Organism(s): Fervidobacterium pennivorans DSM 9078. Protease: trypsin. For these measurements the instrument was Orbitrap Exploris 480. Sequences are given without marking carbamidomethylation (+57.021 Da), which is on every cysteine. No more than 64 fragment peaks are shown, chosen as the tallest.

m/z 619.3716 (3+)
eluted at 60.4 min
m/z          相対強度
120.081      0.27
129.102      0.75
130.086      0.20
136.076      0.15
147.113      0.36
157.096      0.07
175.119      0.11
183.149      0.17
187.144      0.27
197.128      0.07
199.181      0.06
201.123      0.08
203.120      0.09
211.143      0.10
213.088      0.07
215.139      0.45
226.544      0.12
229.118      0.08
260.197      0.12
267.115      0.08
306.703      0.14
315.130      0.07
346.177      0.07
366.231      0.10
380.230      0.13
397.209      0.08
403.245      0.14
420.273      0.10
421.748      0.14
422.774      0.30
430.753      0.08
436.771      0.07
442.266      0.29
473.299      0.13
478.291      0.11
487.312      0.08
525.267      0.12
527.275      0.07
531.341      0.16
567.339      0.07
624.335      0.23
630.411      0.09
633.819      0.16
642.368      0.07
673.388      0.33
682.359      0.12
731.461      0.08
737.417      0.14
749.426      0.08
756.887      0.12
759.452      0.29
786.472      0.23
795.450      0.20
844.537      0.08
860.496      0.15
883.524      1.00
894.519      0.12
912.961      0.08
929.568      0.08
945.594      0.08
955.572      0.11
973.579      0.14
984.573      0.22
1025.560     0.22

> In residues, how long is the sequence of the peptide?
The peptide has 16 residues.

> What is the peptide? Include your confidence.
RVFKVEITPLGEQVIK, probability 0.99

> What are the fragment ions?
120.081 is b2-17^2, 129.102 is y1-18, 130.086 is y1-17, 147.113 is y1, 183.149 is int. PL-28, 187.144 is int. IT-28, 197.128 is int. IT-18, 201.123 is int. VE-28, 211.143 is int. PL, 215.139 is int. IT, 229.118 is int. VE, 260.197 is y2, 306.703 is b5-18^2, 315.130 is int. GEQ, 380.230 is b6^2, 397.209 is int. PLGE, 403.245 is b3, 436.771 is b7^2, 442.266 is y8^2, 478.291 is b8-18^2, 525.267 is int. PLGEQ, 531.341 is b4, 567.339 is y15^3, 624.335 is int. PLGEQV, 630.411 is b5, 673.388 is y6, 731.461 is a6, 749.426 is b13^2, 759.452 is b6, 786.472 is y7, 883.524 is y8, 945.594 is a8, 955.572 is b8-18, 973.579 is b8, 984.573 is y9